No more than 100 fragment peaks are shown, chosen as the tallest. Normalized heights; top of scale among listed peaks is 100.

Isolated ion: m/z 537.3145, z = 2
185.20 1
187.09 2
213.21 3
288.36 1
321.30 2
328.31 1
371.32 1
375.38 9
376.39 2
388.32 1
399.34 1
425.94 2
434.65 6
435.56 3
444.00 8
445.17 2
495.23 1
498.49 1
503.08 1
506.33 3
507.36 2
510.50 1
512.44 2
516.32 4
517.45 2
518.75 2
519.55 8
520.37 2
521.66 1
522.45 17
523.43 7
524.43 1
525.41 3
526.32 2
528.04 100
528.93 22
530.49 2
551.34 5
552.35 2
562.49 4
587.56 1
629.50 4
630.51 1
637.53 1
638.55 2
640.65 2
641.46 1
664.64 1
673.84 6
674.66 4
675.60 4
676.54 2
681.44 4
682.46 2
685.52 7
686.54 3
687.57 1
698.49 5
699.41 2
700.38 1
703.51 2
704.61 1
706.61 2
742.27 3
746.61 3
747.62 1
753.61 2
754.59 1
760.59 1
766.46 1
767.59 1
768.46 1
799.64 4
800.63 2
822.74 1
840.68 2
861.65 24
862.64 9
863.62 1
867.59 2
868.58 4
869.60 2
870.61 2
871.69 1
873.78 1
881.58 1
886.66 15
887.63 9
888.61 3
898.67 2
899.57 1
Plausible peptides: {"VLDALQLSSK": "99%"}
PTMs: none; Molecular formula: C47H84N12O16; Explained intensity: 38%; Backbone bonds with an ion: 5 of 9; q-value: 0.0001; Protein match: Peroxiredoxin (SELMODRAFT_164163, D8QMW3); Species: Selaginella moellendorffii; Precursor neutral mass: 1072.614 Da; Order not fixed by the main ion series: V1-L2, Q6-L7, S8-K10
Peak identities: {"y5": 562.49, "y6": 675.60, "y7": 746.61, "y8": 861.65, "b2": 213.21, "b5": 512.44, "b7": 753.61, "precursor-H2O^2+": 528.04, "y6 iso1": 676.54, "y7 iso1": 747.62, "b7 iso1": 754.59, "y8 iso1": 862.64}

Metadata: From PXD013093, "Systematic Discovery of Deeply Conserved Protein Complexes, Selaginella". The analysed material came from Selaginella moellendorffii. Sample conditions: run type: fraction series; material: green tissue; extract: native protein extract, size exclusion chromatography; fraction: SEC fraction 26. Digestion was done with trypsin. Instrument of acquisition: Orbitrap Fusion Lumos. Low-resolution MS/MS; allow 0.5 m/z on fragment masses.